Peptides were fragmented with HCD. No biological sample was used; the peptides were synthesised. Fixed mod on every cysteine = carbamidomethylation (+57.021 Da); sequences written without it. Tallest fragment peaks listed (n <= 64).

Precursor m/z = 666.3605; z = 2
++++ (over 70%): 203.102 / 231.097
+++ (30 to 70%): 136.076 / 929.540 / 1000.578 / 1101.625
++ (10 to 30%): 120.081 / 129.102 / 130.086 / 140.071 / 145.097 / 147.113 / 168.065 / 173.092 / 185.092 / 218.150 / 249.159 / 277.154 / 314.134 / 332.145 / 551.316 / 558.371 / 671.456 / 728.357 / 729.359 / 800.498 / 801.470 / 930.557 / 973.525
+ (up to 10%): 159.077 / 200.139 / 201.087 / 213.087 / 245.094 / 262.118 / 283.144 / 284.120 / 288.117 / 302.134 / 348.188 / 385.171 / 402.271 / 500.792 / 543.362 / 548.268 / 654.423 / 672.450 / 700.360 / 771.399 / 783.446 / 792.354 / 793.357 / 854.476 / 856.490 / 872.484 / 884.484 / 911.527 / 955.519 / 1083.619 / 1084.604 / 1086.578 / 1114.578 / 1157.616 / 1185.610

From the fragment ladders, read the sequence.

Given a precursor m/z of 666.3605 and a charge of 2+, the neutral mass equals 1330.706 Da.

y ladder (C-terminus first), start = water + proton (19.018):
y1 147.113: +128.095 = K
y2 218.150: +71.037 = A
y4 402.271: +184.121 = maybe A + L/I; order not shown
y5 558.371: +156.100 = R
y6 671.456: +113.085 = L/I
y7 800.498: +129.042 = E
y8 929.540: +129.042 = E
y9 1000.578: +71.038 = A
y10 1101.625: +101.047 = T
Gap between the last y ion and the whole peptide (MH+): 230.09 = maybe E + T; order not shown

With a proton (1.007) as the starting point, the b ladder from the N-terminus reads:
b2 231.097: +230.090 = maybe E + T, or M + V; order not shown
b3 332.145: +101.048 = T
b ion 1114.578: +782.433 = an unread stretch
b ion 1185.610: +71.032 = A
Last b ion to whole peptide (MH+, less water): 128.09 = K

From these steps alone: <gap 230.090>TAEELR<gap 184.121>AK. Any L could be I.

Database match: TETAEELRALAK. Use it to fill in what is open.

The gap of 230.090 is TE, calculated 230.090.
The gap of 184.121 is AL, calculated 184.121.
Whole peptide: calculated 1330.709 Da, measured 1330.706.

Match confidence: almost certain
Ion assignments: 129.102 -> y1-H2O, 130.086 -> y1-NH3, 145.097 -> int TA-CO, 147.113 -> y1, 173.092 -> int TA, 200.139 -> y2-H2O, 201.087 -> int AE, 203.102 -> a2, 213.087 -> b2-H2O, 218.150 -> y2, 231.097 -> b2, 302.134 -> int ETA, 314.134 -> b3-H2O, 332.145 -> b3, 385.171 -> b4-H2O, 402.271 -> y4, 500.792 -> y9²⁺, 551.316 -> y10²⁺, 558.371 -> y5, 654.423 -> y6-NH3, 671.456 -> y6, 800.498 -> y7, 911.527 -> y8-H2O, 929.540 -> y8, 1000.578 -> y9, 1083.619 -> y10-H2O, 1084.604 -> y10-NH3, 1086.578 -> a10, 1101.625 -> y10, 1114.578 -> b10, 1157.616 -> a11, 1185.610 -> b11